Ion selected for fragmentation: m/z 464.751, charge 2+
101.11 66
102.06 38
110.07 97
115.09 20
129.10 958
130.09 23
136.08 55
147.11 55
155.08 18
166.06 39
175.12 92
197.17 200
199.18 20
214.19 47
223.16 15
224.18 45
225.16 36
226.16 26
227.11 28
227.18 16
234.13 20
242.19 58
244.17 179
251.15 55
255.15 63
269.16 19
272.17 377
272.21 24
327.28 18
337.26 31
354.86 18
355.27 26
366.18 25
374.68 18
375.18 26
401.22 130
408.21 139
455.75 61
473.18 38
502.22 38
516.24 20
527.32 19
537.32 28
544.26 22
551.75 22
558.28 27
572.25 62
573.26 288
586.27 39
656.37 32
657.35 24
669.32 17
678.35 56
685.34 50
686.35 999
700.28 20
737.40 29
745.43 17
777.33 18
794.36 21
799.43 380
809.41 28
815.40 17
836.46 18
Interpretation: IHDGYVPK - 90%
Modifications: none
Formula: C43H65N11O12
Protein: 3-methyl-2-oxobutanoate hydroxymethyltransferase (DEACI_0739, A0A8S0W6R3)
Position in protein: 228-235
Protein's organism: Acididesulfobacillus acetoxydans
Stretches of unproven order: G4-Y5
Peak labels:
- Imm-K, 101.11
- Imm-H, 110.07
- y1-H2O, 129.10
- y1-NH3, 130.09
- Imm-Y, 136.08
- y1, 147.11
- a2, 223.16
- y2-H2O, 226.16
- y2, 244.17
- b2, 251.15
- b3, 366.18
- y7++, 408.21
- b5, 586.27
- y6, 678.35
- b6, 685.34
- y7, 815.40
Probable co-eluting peptide: KILGDEPR (2+, m/z 464.27): y1 175.12, b2 242.19, y2 272.17, b3 355.27, y3 401.22, y4 516.24, b5 527.32, y5 573.26, b6 656.37, y6 686.35, y7 799.43

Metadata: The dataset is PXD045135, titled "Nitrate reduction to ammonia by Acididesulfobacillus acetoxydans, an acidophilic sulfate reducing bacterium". Sample species: Acididesulfobacillus acetoxydans. Sample conditions: strain: DSM 29876; material: cells; medium: anoxic basal medium with glycerol and yeast extract; time: mid-exponential phase; treatment: nitrate as electron acceptor (20 mM nitrate). Protein digestion was performed with trypsin. Fragmentation by HCD; spectra measured on Orbitrap Exploris 480.